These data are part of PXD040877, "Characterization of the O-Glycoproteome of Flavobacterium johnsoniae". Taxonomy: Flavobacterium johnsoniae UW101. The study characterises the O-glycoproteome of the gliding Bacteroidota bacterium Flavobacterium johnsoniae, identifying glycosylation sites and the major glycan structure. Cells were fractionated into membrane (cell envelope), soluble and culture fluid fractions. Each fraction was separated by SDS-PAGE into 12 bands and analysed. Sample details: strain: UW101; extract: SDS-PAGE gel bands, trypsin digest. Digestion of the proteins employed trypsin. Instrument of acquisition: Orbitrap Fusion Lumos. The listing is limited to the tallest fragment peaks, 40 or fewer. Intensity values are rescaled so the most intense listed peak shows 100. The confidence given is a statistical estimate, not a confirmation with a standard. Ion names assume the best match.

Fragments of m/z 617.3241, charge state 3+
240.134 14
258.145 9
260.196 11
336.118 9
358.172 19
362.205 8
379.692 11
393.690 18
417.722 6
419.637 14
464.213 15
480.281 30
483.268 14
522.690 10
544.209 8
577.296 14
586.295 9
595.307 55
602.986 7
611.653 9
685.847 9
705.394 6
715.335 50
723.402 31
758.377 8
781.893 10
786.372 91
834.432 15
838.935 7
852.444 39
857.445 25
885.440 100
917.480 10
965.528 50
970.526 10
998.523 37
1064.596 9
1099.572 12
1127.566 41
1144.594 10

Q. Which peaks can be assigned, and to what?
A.
| m/z | ion |
|---|---|
| 260.196 | y2 +LK |
| 480.281 | y4 +GY |
| 595.307 | y5 +N(+0.98) |
| 723.402 | y6 +K |
| 362.205 | y6(2+) |
| 852.444 | y7 +E |
| 965.528 | y8 +L |
| 483.268 | y8(2+) |
| 1064.596 | y9 +V |
| 586.295 | b5 |
| 715.335 | b6 +E |
| 358.172 | b6(2+) |
| 786.372 | b7 +A |
| 393.690 | b7(2+) |
| 885.440 | b8 +V |
| 998.523 | b9 +L |
| 1127.566 | b10 +E |
| 685.847 | b12(2+) +KN(+0.98) |
| 834.432 | y7-H2O |
| 417.722 | y7-H2O(2+) |
| 758.377 | a7 |
| 857.445 | a8 |
| 970.526 | a9 |
| 1099.572 | a10 |
| 611.653 | precursor-NH3(3+) |
| 240.134 | int(EK-H2O) |
| 258.145 | int(EK) |
| 336.118 | int(N(+0.98)GY) |
| 464.213 | int(KN(+0.98)GY) |

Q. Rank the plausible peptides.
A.
* TDRVNEAVLEKN(+0.98)GYLK (confidence 99%)

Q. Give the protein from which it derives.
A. GldJ (gldJ, A5FJM9), residues 180 to 195.